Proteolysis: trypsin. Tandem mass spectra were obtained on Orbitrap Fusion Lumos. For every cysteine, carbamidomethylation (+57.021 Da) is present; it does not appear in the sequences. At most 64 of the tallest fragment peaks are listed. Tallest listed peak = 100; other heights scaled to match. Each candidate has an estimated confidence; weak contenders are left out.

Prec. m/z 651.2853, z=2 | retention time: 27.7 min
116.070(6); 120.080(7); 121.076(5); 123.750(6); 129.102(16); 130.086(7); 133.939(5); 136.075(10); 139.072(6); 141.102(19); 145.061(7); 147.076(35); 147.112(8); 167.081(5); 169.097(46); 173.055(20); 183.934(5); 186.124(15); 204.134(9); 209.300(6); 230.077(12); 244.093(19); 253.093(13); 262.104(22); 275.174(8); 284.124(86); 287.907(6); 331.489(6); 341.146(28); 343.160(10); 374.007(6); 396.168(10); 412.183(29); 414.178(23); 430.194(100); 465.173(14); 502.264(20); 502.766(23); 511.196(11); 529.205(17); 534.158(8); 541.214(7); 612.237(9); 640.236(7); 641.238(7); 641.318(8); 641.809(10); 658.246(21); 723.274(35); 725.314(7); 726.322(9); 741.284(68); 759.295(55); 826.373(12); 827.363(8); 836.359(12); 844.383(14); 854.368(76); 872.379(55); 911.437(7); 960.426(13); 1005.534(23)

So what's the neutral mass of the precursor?
Neutral mass = 2 × (m/z − 1.00728) = 1300.556 Da.

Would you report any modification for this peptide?
Negative.

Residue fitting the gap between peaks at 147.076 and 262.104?
The two peaks differ by 115.028; this matches aspartate (D), residue mass 115.027.

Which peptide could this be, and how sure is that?
1) EFHDETLPADGA (0.99)

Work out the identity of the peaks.
y5 at 430.194, int PAD at 284.124, b7-H2O at 854.368, b6-H2O at 741.284, b7 at 872.379, b6 at 759.295, int PA at 169.097, y2 at 147.076, y5-H2O at 412.183, int PADG at 341.146, b3 at 414.178, y3 at 262.104, b5 at 658.246, int DG at 173.055, y3-H2O at 244.093, int PA-CO at 141.102, b4 at 529.205, a7 at 844.383, int HD at 253.093, b4-H2O at 511.196, b3-H2O at 396.168, immonium F at 120.080, b5-H2O at 640.236, int DG-CO at 145.061

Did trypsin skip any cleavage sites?
Missed cleavages: none.

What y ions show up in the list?
y2, y3 and y5.

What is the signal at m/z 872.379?
The ion b7 accounts for m/z 872.379: the first 7 residues (EFHDETL), charge 1+.